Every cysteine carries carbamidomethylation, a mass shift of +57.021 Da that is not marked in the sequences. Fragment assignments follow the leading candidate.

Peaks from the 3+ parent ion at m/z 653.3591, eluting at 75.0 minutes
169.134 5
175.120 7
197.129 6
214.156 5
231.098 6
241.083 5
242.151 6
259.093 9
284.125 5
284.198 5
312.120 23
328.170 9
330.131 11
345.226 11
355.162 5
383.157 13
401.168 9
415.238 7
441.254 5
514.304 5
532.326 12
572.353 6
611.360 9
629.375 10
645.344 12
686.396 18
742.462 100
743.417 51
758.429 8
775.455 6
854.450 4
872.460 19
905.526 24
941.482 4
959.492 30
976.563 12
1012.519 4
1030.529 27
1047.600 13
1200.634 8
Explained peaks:
y1 +R: 175.120
y3 +GI: 345.226
y5 +GK(+42.01): 572.353
y6 +G: 629.375
y7 +G: 686.396
y8 +G: 743.417
y9 +E: 872.460
y10 +S: 959.492
y11 +A: 1030.529
y12 +K(+42.01): 1200.634
b4: 415.238
b5 +V: 514.304
b6 +M: 645.344
b7 +I: 758.429
y9-H2O: 854.450
y10-H2O: 941.482
y11-H2O: 1012.519
int PV-CO: 169.134
int PV: 197.129
int K(+42.01)A-CO: 214.156
int K(+42.01)A: 242.151
int IK(+42.01): 284.198
int PVM: 328.170
int PVMI: 441.254
int PVMIK(+42.01): 611.360
Top candidate: IGFPVMIK(+42.01)ASEGGGGK(+42.01)GIR
How sure: highly likely
PTMs: acetylation on K8 and acetylation on K16
Chemical formula: C87H144N24O25S
Share of listed intensity explained: 53%
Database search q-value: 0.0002
Measured neutral mass: 1957.055 Da
Order not fixed by the main ion series: I1-P4, G15-K16, G17-I18

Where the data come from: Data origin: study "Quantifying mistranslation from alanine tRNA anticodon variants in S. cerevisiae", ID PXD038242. Origin (species): Saccharomyces cerevisiae. Bead-beating lysis, reduction/alkylation, LysC digestion (or Sulfo-NHS acetylation plus trypsin for Lys variants), C18 stage-tip desalting; C18 nanoLC 95-min gradient, Orbitrap Eclipse data-dependent HCD MS/MS. Sample conditions: material: cells; medium: medium lacking leucine and uracil. The sample was digested using trypsin. Instrument = Orbitrap Eclipse; fragmentation = HCD.